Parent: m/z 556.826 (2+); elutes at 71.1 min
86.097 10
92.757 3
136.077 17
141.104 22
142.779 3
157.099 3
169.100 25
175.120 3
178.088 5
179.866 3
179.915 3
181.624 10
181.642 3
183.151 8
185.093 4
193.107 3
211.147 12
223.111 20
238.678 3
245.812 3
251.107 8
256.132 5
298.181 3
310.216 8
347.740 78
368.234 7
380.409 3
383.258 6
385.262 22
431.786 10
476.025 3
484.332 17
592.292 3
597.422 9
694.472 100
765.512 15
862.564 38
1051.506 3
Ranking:
* YSPAPLVPIR, 99%
Modifications: none; Chemical formula: C53H85N13O13; Calculated monoisotopic mass: 1111.6390 Da; Matched intensity: 89%; Cleavages seen: 7 of 9; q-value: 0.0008; Measured neutral mass: 1111.637 Da; Order not shown by the fragments: Y1-S2, P8-I9
Annotation:
imm. L/I 86.10
imm. Y 136.08
internal PA-CO 141.10
internal SP-CO 157.10
internal PA 169.10
y1 175.12
internal PL-CO 183.15
internal SP 185.09
internal PL 211.15
a2 223.11
b2 251.11
internal SPA 256.13
internal PLV 310.22
y6 2+ 347.74
y3-NH3 368.23
y7 2+ 383.26
y3 385.26
y8 2+ 431.79
y4 484.33
y5 597.42
y6 694.47
y7 765.51
y8 862.56

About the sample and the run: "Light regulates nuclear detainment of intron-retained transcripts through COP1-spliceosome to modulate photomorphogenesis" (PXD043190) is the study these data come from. Organism: Arabidopsis thaliana. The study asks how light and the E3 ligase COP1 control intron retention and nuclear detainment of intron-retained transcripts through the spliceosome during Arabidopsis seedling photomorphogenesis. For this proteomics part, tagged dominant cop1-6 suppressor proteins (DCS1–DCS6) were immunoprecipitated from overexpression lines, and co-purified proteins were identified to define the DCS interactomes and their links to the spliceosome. Sample details: genotype: DCS1 overexpression (YFP tag); treatment: immunoprecipitation bait DCS1 (YFP tag). Proteins were proteolysed with trypsin. Spectra were recorded on Orbitrap Fusion using HCD fragmentation.